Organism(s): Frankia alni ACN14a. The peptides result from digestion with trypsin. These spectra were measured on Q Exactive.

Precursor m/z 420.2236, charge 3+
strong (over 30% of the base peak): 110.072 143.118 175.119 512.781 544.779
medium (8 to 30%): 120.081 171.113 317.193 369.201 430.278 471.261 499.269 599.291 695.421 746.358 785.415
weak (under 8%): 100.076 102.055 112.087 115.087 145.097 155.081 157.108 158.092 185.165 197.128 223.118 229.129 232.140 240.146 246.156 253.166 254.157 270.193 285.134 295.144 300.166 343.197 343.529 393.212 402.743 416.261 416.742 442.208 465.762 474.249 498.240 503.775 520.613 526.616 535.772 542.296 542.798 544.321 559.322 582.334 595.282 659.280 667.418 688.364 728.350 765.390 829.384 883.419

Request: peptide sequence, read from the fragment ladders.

In neutral form, the 3+ precursor at m/z 420.2236 has a mass of 1257.649 Da.

y-ion series, C-terminus onward, starting at 19.018 (water plus a proton):
y1 175.119: +156.101 = R
y2 246.156: +71.037 = A
y3 317.193: +71.037 = A
y4 430.278: +113.085 = L/I
y5 559.322: +129.044 = E
y6 688.364: +129.042 = E
y7 785.415: +97.051 = P
From the final y ion to the full peptide (MH+): 473.24 = a gap that this step does not resolve

We read the b series from the N-terminus, starting from a proton (1.007):
b2 171.113: +170.106 = a gap that could be A + V, or G + L/I
b4 474.249: +303.136 = a gap that could be M(+15.99) + R
b 829.384: +355.135 = a gap that this step does not resolve

What the steps support is (170.106 Da)(303.136 Da)PEELAAR; they leave the rest open. Leu and Ile weigh the same, so both are written L.

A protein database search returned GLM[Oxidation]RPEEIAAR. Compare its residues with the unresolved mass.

GL accounts for the 170.106 gap (calc. 170.106).
M[Oxidation]R accounts for the 303.136 gap (calc. 303.137).
Peptide mass: 1257.650 Da (calculated).

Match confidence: 99%
Fragment matches: 102.055 = immonium E, 112.087 = immonium R-NH3, 143.118 = a2, 157.108 = y1-H2O, 158.092 = y1-NH3, 171.113 = b2, 175.119 = y1, 229.129 = y2-NH3, 246.156 = y2, 300.166 = y3-NH3, 317.193 = y3, 393.212 = y7++, 430.278 = y4, 471.261 = y8++, 474.249 = b4, 512.781 = y9-CH4SO++, 535.772 = y9-H2O++, 542.296 = y5-NH3, 544.779 = y9++, 559.322 = y5, 688.364 = y6, 765.390 = b7-CH4SO, 785.415 = y7, 829.384 = b7